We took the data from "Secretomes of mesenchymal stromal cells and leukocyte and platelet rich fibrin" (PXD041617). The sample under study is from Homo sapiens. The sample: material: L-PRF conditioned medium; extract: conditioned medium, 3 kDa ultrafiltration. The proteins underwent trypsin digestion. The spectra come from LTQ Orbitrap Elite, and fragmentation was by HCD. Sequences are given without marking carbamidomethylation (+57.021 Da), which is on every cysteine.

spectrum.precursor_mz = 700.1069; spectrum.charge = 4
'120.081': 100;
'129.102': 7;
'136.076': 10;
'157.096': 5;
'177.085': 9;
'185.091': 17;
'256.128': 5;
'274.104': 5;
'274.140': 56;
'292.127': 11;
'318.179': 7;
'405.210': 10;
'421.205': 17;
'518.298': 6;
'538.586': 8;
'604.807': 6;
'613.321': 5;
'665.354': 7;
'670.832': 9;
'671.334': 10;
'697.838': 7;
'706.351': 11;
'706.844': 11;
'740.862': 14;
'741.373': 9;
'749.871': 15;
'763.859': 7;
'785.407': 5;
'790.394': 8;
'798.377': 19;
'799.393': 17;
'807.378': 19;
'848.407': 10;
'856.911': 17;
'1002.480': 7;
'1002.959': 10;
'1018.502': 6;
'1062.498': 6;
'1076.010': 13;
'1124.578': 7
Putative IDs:
  DPKKGHIYQGSEADSVFSGFLIFPSA - 0.90
Mods: none | Monoisotopic mass: 2796.3759 Da | Explained intensity: 74% | Backbone bonds with an ion: 12 of 25 | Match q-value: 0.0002 | From protein: Complement C1q subcomponent subunit A (C1QA, P02745) | Observed mass: 2796.398 Da
Assigned peaks:
120.081	immonium F
136.076	immonium Y
157.096	b4+++
177.085	y2
185.091	a2
256.128	y3-H2O
274.140	y3
292.127	YQ internal
318.179	GFL internal
405.210	IYQ internal
421.205	y4
538.586	b15+++
670.832	b12++
671.334	b12++ isotope
697.838	b13-NH3++
706.351	b13++
763.859	b14++
798.377	b15-H2O++
807.378	b15++
848.407	b16-NH3++
856.911	b16++
1002.480	b19++
1076.010	b20++
1124.578	b10